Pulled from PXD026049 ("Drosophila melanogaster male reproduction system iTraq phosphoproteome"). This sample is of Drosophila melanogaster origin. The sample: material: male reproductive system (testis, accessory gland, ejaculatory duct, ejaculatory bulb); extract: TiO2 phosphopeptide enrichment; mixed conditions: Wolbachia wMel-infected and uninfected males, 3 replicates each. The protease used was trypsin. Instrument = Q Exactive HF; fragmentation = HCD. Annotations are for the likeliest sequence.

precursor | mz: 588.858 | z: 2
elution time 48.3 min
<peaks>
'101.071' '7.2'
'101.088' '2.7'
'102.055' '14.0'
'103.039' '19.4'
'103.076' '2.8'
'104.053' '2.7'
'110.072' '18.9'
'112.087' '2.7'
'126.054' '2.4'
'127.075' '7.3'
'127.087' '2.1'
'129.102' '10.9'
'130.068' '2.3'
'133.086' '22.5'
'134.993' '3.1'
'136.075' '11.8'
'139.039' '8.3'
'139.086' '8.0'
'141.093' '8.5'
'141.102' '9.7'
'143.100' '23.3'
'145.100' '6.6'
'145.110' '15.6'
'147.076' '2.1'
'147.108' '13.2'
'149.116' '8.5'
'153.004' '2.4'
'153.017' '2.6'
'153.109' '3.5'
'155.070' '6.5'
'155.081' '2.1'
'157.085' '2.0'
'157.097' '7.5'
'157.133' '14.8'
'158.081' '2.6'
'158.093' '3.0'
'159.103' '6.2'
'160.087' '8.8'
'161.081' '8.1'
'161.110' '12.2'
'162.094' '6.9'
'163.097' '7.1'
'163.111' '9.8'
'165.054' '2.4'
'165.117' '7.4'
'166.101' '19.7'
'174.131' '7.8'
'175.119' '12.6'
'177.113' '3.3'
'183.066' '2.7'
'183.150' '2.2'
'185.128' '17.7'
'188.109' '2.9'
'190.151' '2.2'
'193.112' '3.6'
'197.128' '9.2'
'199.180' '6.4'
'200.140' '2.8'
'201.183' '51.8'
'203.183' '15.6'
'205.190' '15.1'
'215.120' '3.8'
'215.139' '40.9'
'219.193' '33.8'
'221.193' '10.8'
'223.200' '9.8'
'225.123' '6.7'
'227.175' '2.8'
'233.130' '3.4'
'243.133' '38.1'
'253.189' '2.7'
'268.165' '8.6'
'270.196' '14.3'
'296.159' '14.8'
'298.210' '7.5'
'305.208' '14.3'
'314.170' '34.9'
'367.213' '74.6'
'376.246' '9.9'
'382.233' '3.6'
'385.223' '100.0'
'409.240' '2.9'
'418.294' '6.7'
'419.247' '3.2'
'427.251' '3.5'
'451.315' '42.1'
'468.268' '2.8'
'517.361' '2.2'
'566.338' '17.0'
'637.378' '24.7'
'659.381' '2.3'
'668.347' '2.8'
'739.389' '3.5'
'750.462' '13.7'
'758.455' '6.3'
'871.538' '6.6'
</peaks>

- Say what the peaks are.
  451.315 [y1 +K(+304.21)]; 566.338 [y2 +D]; 637.378 [y3 +A]; 750.462 [y4 +L]; 243.133 [b2 +EL]; 314.170 [b3 +A]; 427.251 [b4 +L]; 225.123 [b2-H2O]; 296.159 [b3-H2O]; 409.240 [b4-H2O]; 102.055 [a1]; 215.139 [a2]; 298.210 [internal LAL]; 305.208 [tag ion]

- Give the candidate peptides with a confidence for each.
  ELALLADK(+304.21) (confidence 0.99)

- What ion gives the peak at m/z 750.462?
  At m/z 750.462 the ion is y4, which denotes the last 4 residues (LADK), charge 1+.

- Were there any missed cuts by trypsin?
  No missed cleavages.

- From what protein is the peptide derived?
  LD30155p (lost, Q9VN21), residues 99 to 106.